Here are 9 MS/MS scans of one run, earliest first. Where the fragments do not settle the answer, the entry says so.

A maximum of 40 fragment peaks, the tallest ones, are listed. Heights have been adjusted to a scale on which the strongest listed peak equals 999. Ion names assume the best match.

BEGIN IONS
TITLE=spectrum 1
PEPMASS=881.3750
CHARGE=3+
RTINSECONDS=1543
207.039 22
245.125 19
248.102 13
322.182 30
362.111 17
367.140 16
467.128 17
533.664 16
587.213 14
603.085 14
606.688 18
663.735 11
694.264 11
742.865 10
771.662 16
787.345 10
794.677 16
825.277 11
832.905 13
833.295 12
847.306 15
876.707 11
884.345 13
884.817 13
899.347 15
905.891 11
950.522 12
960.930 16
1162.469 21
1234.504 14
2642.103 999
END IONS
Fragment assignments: 322.18 -> y2 | 960.93 -> y17^2 | 663.74 -> b12^2 | 847.31 -> b15^2 | 1234.50 -> b22^2 | 742.87 -> y13-H2O^2 | 2642.10 -> precursor
Best match: C(cam)TGEHHNSC(cam)GGETEHAQTLVDFR [weak, 60%]

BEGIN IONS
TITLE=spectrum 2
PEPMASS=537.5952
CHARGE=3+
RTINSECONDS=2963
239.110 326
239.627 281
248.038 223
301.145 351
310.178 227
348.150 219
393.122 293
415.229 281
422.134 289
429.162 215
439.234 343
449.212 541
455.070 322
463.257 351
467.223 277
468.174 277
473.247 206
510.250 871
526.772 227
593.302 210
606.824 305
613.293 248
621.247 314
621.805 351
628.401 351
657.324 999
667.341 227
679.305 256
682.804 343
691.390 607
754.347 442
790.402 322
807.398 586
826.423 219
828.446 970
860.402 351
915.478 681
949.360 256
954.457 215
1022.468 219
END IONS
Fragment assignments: 310.18 -> y2 | 510.25 -> y4 | 657.32 -> y5 | 439.23 -> b4 | 667.34 -> b6 | 954.46 -> b9 | 807.40 -> b8-H2O | 467.22 -> int THLD
Best match: SLTHLDGTEFAEYK [strong, 90%]
Modifications: none | Calculated monoisotopic mass: 1609.7624 Da | Precursor error: +0.8 ppm | Intensity explained: 26%

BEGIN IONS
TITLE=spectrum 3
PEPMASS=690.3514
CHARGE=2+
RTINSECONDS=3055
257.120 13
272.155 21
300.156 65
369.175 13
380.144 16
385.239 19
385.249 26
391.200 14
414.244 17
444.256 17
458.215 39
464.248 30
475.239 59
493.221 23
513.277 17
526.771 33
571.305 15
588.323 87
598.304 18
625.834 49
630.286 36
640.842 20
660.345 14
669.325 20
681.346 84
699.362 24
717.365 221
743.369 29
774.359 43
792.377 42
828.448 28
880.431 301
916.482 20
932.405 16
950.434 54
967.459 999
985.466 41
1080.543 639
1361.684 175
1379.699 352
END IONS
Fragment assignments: 475.24 -> y3 | 588.32 -> y4 | 717.37 -> y5 | 880.43 -> y6 | 967.46 -> y7 | 1080.54 -> y8 | 625.83 -> y10^2 | 300.16 -> b3 | 792.38 -> b7 | 458.22 -> y3-NH3 | 699.36 -> y5-H2O | 950.43 -> y7-NH3 | 774.36 -> b7-H2O | 681.35 -> precursor-H2O^2 | 1379.70 -> precursor | 380.14 -> int SYE
Best match: EGIISYELHYR [very strong, 99%]
Modifications: none | Calculated monoisotopic mass: 1378.6881 Da | Precursor error: +0.1 ppm | Intensity explained: 82%

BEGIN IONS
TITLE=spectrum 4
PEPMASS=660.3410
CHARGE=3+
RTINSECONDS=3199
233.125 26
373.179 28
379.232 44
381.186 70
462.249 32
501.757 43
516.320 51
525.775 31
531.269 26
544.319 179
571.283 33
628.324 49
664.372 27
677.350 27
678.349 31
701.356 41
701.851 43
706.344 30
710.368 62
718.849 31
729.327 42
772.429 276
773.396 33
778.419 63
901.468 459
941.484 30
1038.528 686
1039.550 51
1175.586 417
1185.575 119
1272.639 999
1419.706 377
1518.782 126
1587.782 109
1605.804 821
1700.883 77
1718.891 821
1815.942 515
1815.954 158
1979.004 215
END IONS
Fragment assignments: 544.32 -> y5 | 772.43 -> y7 | 901.47 -> y8 | 1038.53 -> y9 | 1175.59 -> y10 | 1272.64 -> y11 | 1419.71 -> y12 | 1518.78 -> y13 | 1605.80 -> y14 | 1718.89 -> y15 | 1815.95 -> y16 | 941.48 -> b8 | 701.36 -> y12-H2O^2 | 1700.88 -> y15-H2O | 233.13 -> a2 | 1979.00 -> precursor | 729.33 -> int PHHELD | 701.85 -> y12-H2O^2+i
Best match: YPLSVFPHHELDAQVAR [very strong, 99%]
Modifications: none | Calculated monoisotopic mass: 1978.0061 Da | Precursor error: -2.5 ppm | Intensity explained: 79%

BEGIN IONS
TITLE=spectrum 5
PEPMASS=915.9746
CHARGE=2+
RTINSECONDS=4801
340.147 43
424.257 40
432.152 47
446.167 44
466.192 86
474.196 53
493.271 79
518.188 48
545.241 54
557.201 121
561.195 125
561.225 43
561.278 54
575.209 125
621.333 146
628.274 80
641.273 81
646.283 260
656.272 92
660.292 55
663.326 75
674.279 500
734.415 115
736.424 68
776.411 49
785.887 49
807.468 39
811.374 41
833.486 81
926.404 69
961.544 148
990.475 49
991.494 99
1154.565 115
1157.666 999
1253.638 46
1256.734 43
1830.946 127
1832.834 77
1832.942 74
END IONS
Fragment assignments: 493.27 -> y5 | 621.33 -> y7 | 734.42 -> y8 | 833.49 -> y9 | 1256.73 -> y13 | 518.19 -> b4 | 575.21 -> b5 | 340.15 -> b3-H2O | 557.20 -> b5-H2O | 1830.95 -> precursor
Best match: ELDC(cam)GAPVRVLGAAAFGK [strong, 90%]
Modifications: carbamidomethylation on C4 | Calculated monoisotopic mass: 1829.9458 Da | Precursor error: -6.1 ppm | Intensity explained: 20%
Probably mixed in: DQTFSVYSQLTVNDSK (2+, m/z 916.43): 663.33 -> y6 | 776.41 -> y7 | 991.49 -> y9 | 1154.57 -> y10

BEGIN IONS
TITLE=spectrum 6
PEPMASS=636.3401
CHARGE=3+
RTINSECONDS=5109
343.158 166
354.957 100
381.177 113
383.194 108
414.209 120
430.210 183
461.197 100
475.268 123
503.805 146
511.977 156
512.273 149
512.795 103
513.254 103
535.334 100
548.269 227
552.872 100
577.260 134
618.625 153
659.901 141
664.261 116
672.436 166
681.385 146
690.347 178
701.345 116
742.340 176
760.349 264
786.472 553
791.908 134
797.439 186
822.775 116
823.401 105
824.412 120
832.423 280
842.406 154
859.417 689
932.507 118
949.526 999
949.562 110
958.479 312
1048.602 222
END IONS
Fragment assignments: 859.42 -> y7 | 430.21 -> y7^2 | 958.48 -> y8 | 949.53 -> b9 | 1048.60 -> b10 | 932.51 -> b9-NH3
Best match: SELLPALQPVSTMDLHR [weak, 60%]

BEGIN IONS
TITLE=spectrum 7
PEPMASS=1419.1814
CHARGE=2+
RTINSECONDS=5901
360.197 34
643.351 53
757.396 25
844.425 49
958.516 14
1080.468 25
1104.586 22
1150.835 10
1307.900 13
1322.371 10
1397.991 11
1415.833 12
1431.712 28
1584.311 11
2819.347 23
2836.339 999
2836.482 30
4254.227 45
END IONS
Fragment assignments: 360.20 -> y3 | 643.35 -> y6 | 757.40 -> y7 | 844.43 -> y8 | 1104.59 -> y10
Best match: EDFVLDTEEAIEDGAVFLSNPSVANR [weak, 60%]

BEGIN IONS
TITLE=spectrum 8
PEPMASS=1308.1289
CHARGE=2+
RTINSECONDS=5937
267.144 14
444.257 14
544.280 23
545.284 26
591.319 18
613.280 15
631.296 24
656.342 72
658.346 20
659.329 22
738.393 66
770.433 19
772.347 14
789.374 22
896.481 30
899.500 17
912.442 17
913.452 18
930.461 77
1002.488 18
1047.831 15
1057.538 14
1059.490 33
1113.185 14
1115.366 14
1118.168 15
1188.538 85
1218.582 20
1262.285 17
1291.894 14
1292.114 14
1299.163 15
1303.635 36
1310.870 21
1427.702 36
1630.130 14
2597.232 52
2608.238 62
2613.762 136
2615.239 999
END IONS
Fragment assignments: 444.26 -> y4 | 591.32 -> y5 | 738.39 -> y6 | 1057.54 -> y9 | 1427.70 -> y12 | 631.30 -> b6 | 930.46 -> b8 | 1059.49 -> b9 | 1188.54 -> b10 | 613.28 -> b6-H2O | 912.44 -> b8-H2O | 2615.24 -> precursor | 913.45 -> b8-H2O+i
Best match: VDSLTDWIEEPIC(cam)YGVFFTAPR [strong, 90%]
Modifications: carbamidomethylation on C13 | Calculated monoisotopic mass: 2614.2414 Da | Precursor error: +0.7 ppm | Intensity explained: 65%

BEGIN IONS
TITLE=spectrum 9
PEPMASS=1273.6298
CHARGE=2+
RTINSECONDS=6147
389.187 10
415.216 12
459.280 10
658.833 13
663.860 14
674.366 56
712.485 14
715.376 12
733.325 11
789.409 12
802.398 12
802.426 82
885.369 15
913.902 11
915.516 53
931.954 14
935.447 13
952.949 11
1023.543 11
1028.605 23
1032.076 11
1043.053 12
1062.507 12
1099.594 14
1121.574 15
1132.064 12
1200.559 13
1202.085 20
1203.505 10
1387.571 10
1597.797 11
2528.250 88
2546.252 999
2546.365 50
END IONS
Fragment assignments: 674.37 -> y6 | 802.43 -> y7 | 915.52 -> y8 | 1028.61 -> y9 | 1203.51 -> b12 | 663.86 -> y12-NH3^2 | 885.37 -> b9-H2O | 1387.57 -> b14-H2O | 2546.25 -> precursor
Best match: DGIESGSWANSVSDILIQIGDELK [weak, 60%]

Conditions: Cleaved with trypsin. For these measurements the instrument was timsTOF Pro.